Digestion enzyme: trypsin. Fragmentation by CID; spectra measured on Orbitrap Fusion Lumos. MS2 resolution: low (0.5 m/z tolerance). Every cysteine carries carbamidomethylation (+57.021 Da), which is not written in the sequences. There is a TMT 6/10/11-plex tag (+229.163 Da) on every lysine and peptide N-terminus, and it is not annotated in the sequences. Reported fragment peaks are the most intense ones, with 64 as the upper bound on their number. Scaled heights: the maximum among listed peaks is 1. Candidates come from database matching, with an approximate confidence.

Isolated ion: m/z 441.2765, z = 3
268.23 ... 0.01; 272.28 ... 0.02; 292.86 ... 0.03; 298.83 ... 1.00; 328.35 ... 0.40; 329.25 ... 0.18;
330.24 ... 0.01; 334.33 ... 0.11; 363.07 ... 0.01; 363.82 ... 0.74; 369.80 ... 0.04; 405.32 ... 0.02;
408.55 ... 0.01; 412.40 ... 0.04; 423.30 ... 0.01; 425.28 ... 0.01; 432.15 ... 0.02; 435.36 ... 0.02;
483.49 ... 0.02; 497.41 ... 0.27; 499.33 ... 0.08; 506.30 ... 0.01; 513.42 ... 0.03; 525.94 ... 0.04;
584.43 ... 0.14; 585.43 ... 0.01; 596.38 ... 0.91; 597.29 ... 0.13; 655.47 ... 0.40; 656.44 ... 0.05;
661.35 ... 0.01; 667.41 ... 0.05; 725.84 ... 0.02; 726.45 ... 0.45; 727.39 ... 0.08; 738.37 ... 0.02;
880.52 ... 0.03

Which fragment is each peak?
272.28 (y2), 298.83 (y6^2), 328.35 (b5^2), 329.25 (y3), 334.33 (y7^2), 363.82 (b6^2), 369.80 (y8^2), 412.40 (b7^2), 435.36 (prec-18^3), 497.41 (b9^2), 499.33 (y5), 513.42 (b3), 525.94 (b10^2), 584.43 (b4), 585.43 (b4+i), 596.38 (y6), 597.29 (y6+i), 655.47 (b5), 656.44 (b5+i), 667.41 (y7), 726.45 (b6), 727.39 (b6+i), 738.37 (y8), 880.52 (b8)

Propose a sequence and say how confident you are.
GLLAAAPGLGPR (prob. 0.99)

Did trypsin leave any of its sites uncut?
No, none.